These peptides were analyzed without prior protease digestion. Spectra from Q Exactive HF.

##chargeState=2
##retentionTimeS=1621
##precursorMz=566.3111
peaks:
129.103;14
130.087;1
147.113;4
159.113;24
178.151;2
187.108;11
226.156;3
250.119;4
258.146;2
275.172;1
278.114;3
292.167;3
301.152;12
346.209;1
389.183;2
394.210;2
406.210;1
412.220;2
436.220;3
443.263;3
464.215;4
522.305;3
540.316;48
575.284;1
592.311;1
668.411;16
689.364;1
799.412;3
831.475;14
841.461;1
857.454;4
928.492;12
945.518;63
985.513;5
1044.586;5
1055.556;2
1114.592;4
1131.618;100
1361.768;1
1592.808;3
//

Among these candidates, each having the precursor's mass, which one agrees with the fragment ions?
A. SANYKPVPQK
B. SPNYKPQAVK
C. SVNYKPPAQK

C. In terms of matched b and y ions, the counts are 5 for A, 3 for B and 16 for C.

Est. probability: 99%
Peak identities: 147.11 = y1, 275.17 = y2, 346.21 = y3, 443.26 = y4, 540.32 = y5, 668.41 = y6, 831.48 = y7, 945.52 = y8, 1044.59 = y9, 187.11 = b2, 301.15 = b3, 464.22 = b4, 592.31 = b5, 689.36 = b6, 857.45 = b8, 985.51 = b9, 129.10 = y1-H2O, 130.09 = y1-NH3, 258.15 = y2-NH3, 928.49 = y8-NH3, 575.28 = b5-NH3, 159.11 = a2, 436.22 = a4, 1131.62 = parent, 226.16 = internal-KP, 250.12 = internal-NY-CO, 278.11 = internal-NY, 292.17 = internal-YK, 394.21 = internal-PPAQ, 406.21 = internal-NYK